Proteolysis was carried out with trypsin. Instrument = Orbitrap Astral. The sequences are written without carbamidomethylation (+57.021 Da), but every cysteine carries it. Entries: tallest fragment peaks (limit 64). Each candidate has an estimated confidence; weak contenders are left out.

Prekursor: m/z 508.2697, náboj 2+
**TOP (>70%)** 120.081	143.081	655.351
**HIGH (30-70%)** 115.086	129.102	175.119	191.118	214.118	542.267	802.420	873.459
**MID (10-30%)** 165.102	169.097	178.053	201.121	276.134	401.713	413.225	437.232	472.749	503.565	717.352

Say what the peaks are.
115.086 [a2], 120.081 [imm F], 143.081 [b2], 175.119 [y1], 214.118 [b3], 401.713 [y6^2], 413.225 [y3], 437.232 [y7^2], 472.749 [y8^2], 542.267 [y4], 655.351 [y5], 802.420 [y6], 873.459 [y7]

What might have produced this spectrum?
* AAAFLETHR: very high

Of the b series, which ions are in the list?
b2 and b3.